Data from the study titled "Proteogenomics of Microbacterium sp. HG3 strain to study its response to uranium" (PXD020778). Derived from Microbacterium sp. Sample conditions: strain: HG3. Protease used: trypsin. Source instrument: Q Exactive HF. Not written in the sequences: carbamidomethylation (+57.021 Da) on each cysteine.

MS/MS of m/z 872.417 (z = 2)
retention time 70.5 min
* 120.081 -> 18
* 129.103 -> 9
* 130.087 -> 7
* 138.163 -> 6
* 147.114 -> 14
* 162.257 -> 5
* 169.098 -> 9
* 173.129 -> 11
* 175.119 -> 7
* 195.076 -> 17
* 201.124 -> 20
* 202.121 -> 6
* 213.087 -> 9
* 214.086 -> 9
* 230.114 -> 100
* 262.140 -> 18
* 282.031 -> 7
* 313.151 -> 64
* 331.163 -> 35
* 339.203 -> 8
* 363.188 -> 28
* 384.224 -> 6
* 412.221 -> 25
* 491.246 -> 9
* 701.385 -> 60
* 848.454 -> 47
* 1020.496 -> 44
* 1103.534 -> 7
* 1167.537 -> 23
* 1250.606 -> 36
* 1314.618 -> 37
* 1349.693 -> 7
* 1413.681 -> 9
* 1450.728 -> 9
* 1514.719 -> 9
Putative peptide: TQTVFM[Oxidation]GDFPLQTDK (confidence 99%)
Formula: C77H118N18O26S
Bond coverage: 11 of 14
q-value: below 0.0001
What each peak is: y1 = 147.114, y2 = 262.140, y3 = 363.188, y4 = 491.246, y6 = 701.385, y7 = 848.454, y9 = 1020.496, y10 = 1167.537, y11 = 1314.618, y12 = 1413.681, y13 = 1514.719, b2 = 230.114, b3 = 331.163, y1-H2O = 129.103, y1-NH3 = 130.087, y10-CH4SO = 1103.534, y11-CH4SO = 1250.606, y13-CH4SO = 1450.728, b2-NH3 = 213.087, b3-H2O = 313.151, b4-H2O = 412.221, a2 = 202.121, internal TV-CO = 173.129, internal TV = 201.124, internal PLQ = 339.203, F immonium = 120.081